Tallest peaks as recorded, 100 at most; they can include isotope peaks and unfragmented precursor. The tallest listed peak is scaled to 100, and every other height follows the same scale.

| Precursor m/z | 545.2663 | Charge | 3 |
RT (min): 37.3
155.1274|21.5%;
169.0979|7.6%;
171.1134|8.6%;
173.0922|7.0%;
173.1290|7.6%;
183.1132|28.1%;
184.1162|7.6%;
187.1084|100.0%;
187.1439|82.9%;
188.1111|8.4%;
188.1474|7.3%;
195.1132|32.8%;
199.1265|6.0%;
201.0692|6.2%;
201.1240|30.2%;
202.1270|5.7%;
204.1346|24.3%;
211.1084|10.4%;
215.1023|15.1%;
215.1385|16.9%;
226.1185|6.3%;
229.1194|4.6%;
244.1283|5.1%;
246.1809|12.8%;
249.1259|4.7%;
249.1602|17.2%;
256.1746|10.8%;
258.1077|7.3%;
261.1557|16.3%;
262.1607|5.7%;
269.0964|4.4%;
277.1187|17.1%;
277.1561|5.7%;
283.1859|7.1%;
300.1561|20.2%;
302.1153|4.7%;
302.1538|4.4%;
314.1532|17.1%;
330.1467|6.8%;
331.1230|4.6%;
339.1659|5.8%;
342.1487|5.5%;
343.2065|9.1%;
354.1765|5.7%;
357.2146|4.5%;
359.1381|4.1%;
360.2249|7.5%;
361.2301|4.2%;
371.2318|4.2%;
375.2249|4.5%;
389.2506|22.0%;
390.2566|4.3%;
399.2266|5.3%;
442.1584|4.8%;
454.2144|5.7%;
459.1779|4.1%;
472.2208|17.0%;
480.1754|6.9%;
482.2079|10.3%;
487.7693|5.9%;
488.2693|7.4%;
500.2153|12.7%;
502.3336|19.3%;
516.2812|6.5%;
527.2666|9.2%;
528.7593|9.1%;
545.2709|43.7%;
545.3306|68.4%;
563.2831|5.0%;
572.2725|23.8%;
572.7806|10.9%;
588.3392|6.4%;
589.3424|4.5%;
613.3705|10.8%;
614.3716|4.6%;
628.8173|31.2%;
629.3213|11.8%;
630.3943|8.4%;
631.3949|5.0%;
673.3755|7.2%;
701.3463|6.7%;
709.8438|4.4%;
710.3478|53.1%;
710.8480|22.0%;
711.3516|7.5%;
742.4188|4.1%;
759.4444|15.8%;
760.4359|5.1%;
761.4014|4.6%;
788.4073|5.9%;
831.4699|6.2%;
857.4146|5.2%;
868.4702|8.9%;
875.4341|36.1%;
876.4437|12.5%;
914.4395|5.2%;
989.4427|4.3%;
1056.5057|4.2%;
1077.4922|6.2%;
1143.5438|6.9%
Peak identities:
155.1274 → y1 +K(+8)
256.1746 → y2 +T
343.2065 → y3 +S
1056.5057 → y9
528.7593 → y9^2+
1143.5438 → y10 +S
572.2725 → y10^2+
628.8173 → y11^2+ +L
710.3478 → y12^2+ +Y
215.1023 → b2 +DV
701.3463 → y12-H2O^2+
187.1084 → a2
188.1111 → a2 13C
629.3213 → y11^2+ 13C
710.8480 → y12^2+ 13C
711.3516 → y12^2+ 13C2
Top hit: DVYLSPR(+10)DDGYSTK(+8) (0.99)
Calculated mass: 1632.7750 Da; Precursor mass error: +1.2 ppm; Intensity explained: 26%; Order not fixed by the main ion series: D1-V2, P6-Y11

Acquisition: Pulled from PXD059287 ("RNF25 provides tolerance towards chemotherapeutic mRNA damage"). Biological source: Homo sapiens. SILAC HAP1 lysates (RIPA, 500 mM NaCl, sonication) pooled 1:1:1, acetone precipitated, trypsin digested; diGly antibody or TiO2 enrichment, SCX fractionation, StageTips; nanoLC C18 55 cm, DDA top15 HCD on Orbitrap. Sample details: strain: HAP1; material: cells; dose: 5 µM; time: 4 hours; extract: diGly (ubiquitin remnant) peptide enrichment. Proteolysis was carried out with trypsin. Fragmentation by HCD; spectra measured on Q Exactive Plus.